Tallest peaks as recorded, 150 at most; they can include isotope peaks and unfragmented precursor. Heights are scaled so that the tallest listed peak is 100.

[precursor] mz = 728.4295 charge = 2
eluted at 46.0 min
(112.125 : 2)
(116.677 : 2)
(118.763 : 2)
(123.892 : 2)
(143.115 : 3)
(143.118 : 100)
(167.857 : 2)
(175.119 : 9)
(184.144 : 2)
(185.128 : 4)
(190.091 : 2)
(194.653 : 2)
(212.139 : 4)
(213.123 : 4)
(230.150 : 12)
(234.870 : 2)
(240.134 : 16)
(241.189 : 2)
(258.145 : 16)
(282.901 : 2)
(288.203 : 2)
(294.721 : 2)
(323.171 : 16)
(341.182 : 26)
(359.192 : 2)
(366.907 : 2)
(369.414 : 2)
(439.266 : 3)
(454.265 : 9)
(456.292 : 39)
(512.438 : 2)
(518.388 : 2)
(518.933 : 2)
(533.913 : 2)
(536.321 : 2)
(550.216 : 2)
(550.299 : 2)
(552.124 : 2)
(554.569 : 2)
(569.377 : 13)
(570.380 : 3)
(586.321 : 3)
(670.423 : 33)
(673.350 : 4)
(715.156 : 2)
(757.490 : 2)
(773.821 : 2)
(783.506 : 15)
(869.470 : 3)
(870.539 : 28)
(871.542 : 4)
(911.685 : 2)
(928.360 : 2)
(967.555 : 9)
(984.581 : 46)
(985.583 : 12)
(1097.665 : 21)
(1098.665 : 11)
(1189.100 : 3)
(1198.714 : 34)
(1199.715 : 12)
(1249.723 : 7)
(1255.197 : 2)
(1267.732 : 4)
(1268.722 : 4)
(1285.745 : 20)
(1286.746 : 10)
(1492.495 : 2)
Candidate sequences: {"(+57.02)-ISTLNSLTLPALR": "80%"}
Marked peaks:
a1 143.118
y1 175.119
internal AL 185.128
a2 230.150
b2-H2O 240.134
b2 258.145
y2 288.203
b3-H2O 341.182
b3 359.192
y4-NH3 439.266
b4-H2O 454.265
y4 456.292
y5 569.377
y5 13C 570.380
b5 586.321
y6 670.423
b6 673.350
y7 783.506
b8-H2O 869.470
y8 870.539
y8 13C 871.542
y9-NH3 967.555
y9 984.581
y9 13C 985.583
y10 1097.665
y10 13C 1098.665
y11 1198.714
y11 13C 1199.715
y12-H2O 1267.732
y12-NH3 1268.722
y12 1285.745
y12 13C 1286.746

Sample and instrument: Biological source: Glycine max. Peptides were generated by digestion with trypsin. The measurements used Q Exactive as the mass spectrometer and HCD for fragmentation.